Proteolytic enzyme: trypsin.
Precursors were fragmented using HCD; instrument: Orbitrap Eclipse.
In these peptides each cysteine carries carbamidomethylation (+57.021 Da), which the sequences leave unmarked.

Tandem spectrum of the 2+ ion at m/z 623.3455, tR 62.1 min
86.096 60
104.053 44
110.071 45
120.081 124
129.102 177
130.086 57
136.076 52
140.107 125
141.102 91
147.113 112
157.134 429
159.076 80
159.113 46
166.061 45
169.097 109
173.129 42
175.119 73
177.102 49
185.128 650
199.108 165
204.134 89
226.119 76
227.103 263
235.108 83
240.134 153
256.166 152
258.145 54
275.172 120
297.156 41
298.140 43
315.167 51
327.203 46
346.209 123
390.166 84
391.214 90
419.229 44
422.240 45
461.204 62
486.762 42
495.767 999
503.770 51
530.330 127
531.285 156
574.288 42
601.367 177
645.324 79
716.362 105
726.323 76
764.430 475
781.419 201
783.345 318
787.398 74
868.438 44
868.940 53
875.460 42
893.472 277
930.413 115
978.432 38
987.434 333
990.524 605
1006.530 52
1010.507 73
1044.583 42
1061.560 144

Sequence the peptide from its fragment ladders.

Precursor at m/z 623.3455 and 2+, hence neutral mass 1244.676 Da.

The y series goes from the C-terminus, and its starting value is water plus a proton (19.018):
y1 147.113: +128.095 = K
y2 204.134: +57.021 = G
y3 275.172: +71.038 = A
y4 346.209: +71.037 = A
y ion 530.330: +184.121 = a gap, perhaps A + L/I
y ion 601.367: +71.037 = A
y ion 764.430: +163.063 = Y
y ion 893.472: +129.042 = E
y ion 990.524: +97.052 = P
y ion 1061.560: +71.036 = A
From the last y ion up to MH+: 184.12 = a gap, perhaps A + L/I

b series (read from the N-terminus; start 1.007, a proton):
b2 185.128: +184.121 = a gap, perhaps A + L/I
b3 256.166: +71.038 = A
b ion 645.324: +389.158 = a gap, left open
b ion 716.362: +71.038 = A

Sequence with mass gaps: [184.121]APEYA[184.121]AAGK.

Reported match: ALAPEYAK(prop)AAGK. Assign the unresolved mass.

AL weighs 184.121, for the gap of 184.121.
K(prop) weighs 184.121, for the gap of 184.121.
Whole peptide: calculated 1244.676 Da, measured 1244.676.

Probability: 0.90
Fragment ions: L/I immonium (86.096) | y1-H2O (129.102) | y1-NH3 (130.086) | Y immonium (136.076) | int(AP-CO) (141.102) | y1 (147.113) | a2 (157.134) | int(AP) (169.097) | b2 (185.128) | int(PE-CO) (199.108) | y2 (204.134) | int(PE) (227.103) | int(YA) (235.108) | b3 (256.166) | y3-NH3 (258.145) | y3 (275.172) | int(APE) (298.140) | int(AK(prop)A) (327.203) | y4 (346.209) | int(PEY) (390.166) | int(YAK(prop)) (419.229) | int(APEY) (461.204) | y9-H2O^2+ (486.762) | y9^2+ (495.767) | y5 (530.330) | y10^2+ (531.285) | y6 (601.367) | b6 (645.324) | b7 (716.362) | y7 (764.430) | y8-H2O (875.460) | y8 (893.472) | y9 (990.524) | y10 (1061.560)